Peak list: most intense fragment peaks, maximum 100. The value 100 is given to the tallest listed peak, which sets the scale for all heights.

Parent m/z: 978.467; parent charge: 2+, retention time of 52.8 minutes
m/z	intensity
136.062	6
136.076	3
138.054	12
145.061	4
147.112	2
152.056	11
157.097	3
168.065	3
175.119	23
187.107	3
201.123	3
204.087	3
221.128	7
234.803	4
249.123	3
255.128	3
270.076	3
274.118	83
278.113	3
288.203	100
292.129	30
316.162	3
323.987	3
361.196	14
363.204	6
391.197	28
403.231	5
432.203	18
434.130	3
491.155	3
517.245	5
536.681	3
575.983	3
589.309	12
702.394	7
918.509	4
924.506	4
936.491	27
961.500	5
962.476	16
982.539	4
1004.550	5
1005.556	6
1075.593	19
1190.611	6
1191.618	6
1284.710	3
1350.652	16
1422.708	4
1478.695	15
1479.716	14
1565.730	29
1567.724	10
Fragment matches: 145.061 b1, 175.119 y1, 187.107 internal VS, 274.118 b2-H2O, 288.203 y2, 292.129 b2, 363.204 a3, 391.197 b3, 403.231 y3, 434.130 internal C(cam)DAS, 517.245 b5-H2O, 589.309 y4, 702.394 y5, 1004.550 y8, 1005.556 y8 M+1, 1075.593 y9, 1190.611 y10, 1191.618 y10 M+1, 1350.652 y11, 1478.695 y13, 1565.730 y14
Ranked matches:
- (carb)-TFVSGAC(cam)DASSKLWDIR	secure, 99%
Elemental formula: C84H130N24O28S
Calculated monoisotopic mass: 1954.9207 Da
Share of listed intensity explained: 67%
Bonds covered: 13 of 16
Precursor neutral mass: 1954.919 Da
Stretches of unproven order: G5-A6, S10-K12

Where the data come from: Organism: Homo sapiens. Recorded for this sample: material: lung tissue; clinical group: lung squamous cell carcinoma tumor; method: label-free LC-MS/MS, Q Exactive, basic reversed-phase fractionation; fraction: bRPLC fraction 05. Digestion of the proteins employed trypsin. Peptide fragmentation: HCD.